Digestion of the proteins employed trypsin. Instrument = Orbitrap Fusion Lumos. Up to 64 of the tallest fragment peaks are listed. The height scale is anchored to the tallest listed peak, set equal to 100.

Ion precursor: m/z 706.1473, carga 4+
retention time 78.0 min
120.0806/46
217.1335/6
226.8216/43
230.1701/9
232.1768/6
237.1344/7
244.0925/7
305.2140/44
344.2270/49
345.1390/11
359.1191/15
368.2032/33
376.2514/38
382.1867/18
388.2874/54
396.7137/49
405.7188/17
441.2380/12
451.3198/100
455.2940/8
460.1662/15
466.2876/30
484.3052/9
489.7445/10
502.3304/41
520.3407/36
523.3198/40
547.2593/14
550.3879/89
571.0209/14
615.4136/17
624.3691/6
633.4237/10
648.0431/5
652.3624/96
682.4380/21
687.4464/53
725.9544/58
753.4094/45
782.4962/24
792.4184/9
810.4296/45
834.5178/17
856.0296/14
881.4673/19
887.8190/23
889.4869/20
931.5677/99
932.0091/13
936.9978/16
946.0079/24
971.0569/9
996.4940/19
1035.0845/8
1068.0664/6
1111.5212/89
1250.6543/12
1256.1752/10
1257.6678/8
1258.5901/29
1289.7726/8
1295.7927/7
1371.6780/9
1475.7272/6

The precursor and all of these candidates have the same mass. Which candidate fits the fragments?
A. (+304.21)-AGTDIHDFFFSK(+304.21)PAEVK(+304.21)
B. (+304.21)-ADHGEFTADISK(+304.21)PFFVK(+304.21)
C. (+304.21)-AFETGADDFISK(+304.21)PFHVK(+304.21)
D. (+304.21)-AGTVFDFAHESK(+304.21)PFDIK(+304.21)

Answer: C
For the b and y ions, the match counts are 3 for A, 4 for B, 28 for C and 4 for D.

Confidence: 0.99
Matched peaks:
mz,ion
451.3198,y1
931.5677,y5
652.3624,b3
1111.5212,b8
550.3879,y2
725.9544,y7++
687.4464,y3
344.2270,y3++
120.0806,F immonium
753.4094,b4
810.4296,b5
305.2140,cleaved tag
502.3304,internal SK(+304.21)-H2O
523.3198,b2
376.2514,b1
520.3407,internal SK(+304.21)
466.2876,y5++
1258.5901,b9
946.0079,b12++
782.4962,y8++
682.4380,y6++
881.4673,b6
996.4940,b7
382.1867,internal PFH
834.5178,y4
615.4136,internal ISK(+304.21)-H2O
936.9978,b12-H2O++
359.1191,internal GADD
571.0209,y9+++
856.0296,y9++
345.1390,internal TGAD
633.4237,internal ISK(+304.21)
792.4184,b5-H2O
971.0569,y11++
1371.6780,b10
484.3052,y7+++
455.2940,y6+++
1035.0845,y13++
244.0925,internal GAD
237.1344,internal HV
624.3691,a3
1068.0664,b14++